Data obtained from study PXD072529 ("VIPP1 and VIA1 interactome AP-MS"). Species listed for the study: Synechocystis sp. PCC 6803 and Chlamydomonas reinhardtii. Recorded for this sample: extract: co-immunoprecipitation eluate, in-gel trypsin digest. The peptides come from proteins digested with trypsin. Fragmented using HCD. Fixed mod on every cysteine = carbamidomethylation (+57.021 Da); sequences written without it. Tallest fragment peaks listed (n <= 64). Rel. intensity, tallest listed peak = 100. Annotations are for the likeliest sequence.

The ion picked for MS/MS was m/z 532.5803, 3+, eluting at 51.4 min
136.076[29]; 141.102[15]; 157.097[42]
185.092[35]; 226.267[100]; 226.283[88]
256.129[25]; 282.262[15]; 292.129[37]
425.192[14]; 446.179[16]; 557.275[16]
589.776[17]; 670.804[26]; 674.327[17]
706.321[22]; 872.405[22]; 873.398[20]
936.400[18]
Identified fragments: 425.192 = y(6)++; 936.400 = y(7); 670.804 = y(11)++; 706.321 = y(12)++; 185.092 = b(2); 256.129 = b(3); 872.405 = y(7)-CH4SO; 674.327 = y(12)-CH4SO++; 157.097 = a(2); 292.129 = int AYG; 136.076 = Y immonium
Best match: SPAYGALSDHQFM(ox)R
Confidence: 0.90
PTMs: oxidation on M13; Elemental formula: C69H102N20O22S; Backbone bonds with an ion: 4 of 13; Protein: methylenetetrahydrofolate reductase (NADH) (CHLRE_10g433600v5, A0A2K3DA10); Residues: 361-374